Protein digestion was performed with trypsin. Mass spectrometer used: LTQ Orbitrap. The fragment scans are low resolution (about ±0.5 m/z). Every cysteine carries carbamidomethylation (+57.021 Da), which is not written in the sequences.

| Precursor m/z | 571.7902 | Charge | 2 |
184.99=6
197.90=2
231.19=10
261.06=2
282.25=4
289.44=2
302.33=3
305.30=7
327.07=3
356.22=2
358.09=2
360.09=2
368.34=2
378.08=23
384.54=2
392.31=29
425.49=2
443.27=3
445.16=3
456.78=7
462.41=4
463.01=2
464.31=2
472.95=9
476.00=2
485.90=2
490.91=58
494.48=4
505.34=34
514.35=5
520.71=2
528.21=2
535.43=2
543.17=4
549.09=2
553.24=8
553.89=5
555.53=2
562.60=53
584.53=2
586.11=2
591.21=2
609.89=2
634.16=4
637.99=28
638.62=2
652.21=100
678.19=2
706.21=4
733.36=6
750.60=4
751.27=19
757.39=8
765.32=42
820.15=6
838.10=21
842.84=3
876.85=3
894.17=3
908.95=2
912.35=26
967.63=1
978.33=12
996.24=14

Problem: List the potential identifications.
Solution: DDFLFISGTK (prob. 0.99)

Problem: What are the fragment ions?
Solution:
- y4, 392.31
- y5, 505.34
- y6, 652.21
- y7, 765.32
- y8, 912.35
- y8^2, 456.78
- y9^2, 514.35
- b3, 378.08
- b4, 490.91
- b5, 637.99
- b6, 751.27
- b7, 838.10
- b9, 996.24
- y6-18, 634.16
- b4-18, 472.95
- b6-18, 733.36
- b7-18, 820.15
- b9-18, 978.33
- b2 or y2-17, 231.19
- parent-18^2, 562.60

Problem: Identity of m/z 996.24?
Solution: The peak at m/z 996.24 comes from b9, that is, the first 9 residues (DDFLFISGT), charge 1+.